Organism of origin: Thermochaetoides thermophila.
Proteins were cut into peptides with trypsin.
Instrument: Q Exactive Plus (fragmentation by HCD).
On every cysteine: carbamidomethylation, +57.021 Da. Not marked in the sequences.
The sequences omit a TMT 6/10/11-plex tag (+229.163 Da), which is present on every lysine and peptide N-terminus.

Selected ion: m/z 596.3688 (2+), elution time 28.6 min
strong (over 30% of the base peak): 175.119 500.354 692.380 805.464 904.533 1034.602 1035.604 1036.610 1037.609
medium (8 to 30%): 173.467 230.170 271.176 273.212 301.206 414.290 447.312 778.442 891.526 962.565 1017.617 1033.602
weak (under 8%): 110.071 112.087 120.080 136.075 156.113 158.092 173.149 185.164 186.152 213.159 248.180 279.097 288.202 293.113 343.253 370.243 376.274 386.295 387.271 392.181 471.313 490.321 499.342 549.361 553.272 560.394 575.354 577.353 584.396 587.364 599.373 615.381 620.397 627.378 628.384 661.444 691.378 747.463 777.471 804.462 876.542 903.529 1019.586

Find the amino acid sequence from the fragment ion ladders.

A precursor at m/z 596.3688 with charge 2+ means a neutral mass of 1190.723 Da.

y series, C-terminal end first, starting from the mass of water plus a proton (19.018):
y1 175.119: +156.101 = R
y2 288.202: +113.083 = L/I
y3 387.271: +99.069 = V
y4 500.354: +113.083 = L/I
y5 615.381: +115.027 = D
y6 778.442: +163.061 = Y
y7 891.526: +113.084 = L/I
From the last y ion to the whole peptide (MH+): 300.20 = A with the terminal +229.16

Series: b; read from: N-terminus; start: a proton (1.007):
b1 301.206: +300.199 = A with the terminal +229.16
b2 414.290: +113.084 = L/I
b3 577.353: +163.063 = Y
b4 692.380: +115.027 = D
b5 805.464: +113.084 = L/I
b6 904.533: +99.069 = V
b7 1017.617: +113.084 = L/I
Gap from the last b ion to MH+ - H2O: 156.10 = R

With a calculated mass of 1190.723 Da, AIYDIVLR is the matched peptide. Note that the steps do not separate L from I.

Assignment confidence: 0.99
Annotated peaks:
175.119,y1
288.202,y2
387.271,y3
500.354,y4
615.381,y5
778.442,y6
891.526,y7
301.206,b1
414.290,b2
577.353,b3
692.380,b4
805.464,b5
904.533,b6
1017.617,b7
158.092,y1-NH3
271.176,y2-NH3
370.243,y3-NH3
273.212,a1
386.295,a2
549.361,a3
777.471,a5
876.542,a6
587.364,parent-H2O^2
185.164,int IV-CO
213.159,int IV
279.097,int YD
392.181,int IYD
112.087,imm R-NH3
136.075,imm Y
230.170,whole tag